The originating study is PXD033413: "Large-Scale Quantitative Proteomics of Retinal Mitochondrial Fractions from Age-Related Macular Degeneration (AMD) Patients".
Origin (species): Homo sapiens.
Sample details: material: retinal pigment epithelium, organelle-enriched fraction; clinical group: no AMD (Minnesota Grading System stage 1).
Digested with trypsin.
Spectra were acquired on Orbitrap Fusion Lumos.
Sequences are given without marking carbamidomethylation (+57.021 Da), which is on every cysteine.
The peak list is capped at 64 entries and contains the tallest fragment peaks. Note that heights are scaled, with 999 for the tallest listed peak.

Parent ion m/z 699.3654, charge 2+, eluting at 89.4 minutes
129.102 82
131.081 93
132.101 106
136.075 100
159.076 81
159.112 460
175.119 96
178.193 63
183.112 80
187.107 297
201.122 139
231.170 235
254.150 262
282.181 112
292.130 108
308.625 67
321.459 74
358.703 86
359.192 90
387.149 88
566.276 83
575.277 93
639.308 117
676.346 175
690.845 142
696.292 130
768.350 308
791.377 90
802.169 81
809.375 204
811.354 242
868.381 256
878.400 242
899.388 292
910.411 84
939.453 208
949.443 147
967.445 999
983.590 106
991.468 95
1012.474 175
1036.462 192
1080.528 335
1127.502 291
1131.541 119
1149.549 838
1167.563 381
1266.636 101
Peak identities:
  967.445 b10+
  1149.549 b12-H2O+
  159.112 internal SV-CO
  1167.563 b12+
  1080.528 b11+
  187.107 internal SV
  254.150 b3-H2O+
  868.381 b9+
  811.354 b8+
  231.170 y2+
  939.453 a10+
  949.443 b10-H2O+
  690.845 parent-NH3++
  201.122 internal LS
  132.101 y1+
  1266.636 b13+
  131.081 a2+
  575.277 b12-H2O++
  359.192 b4+
  159.076 b2+
  183.112 internal LS-H2O
Candidates, best first:
1. GTLSDEHAGVISVL (confidence 99%)
PTMs: none | Formula: C60H100N16O22 | Monoisotopic mass: 1396.7198 Da | Mass error: -2.5 ppm | Matched intensity: 60% | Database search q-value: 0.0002 | Protein match: Ragulator complex protein LAMTOR5 (LAMTOR5, O43504) | Protein positions: 35-48 | Taxon: Homo sapiens | Precursor neutral mass: 1396.716 Da | Order not shown by the fragments: G1-T2, L3-S4, D5-A8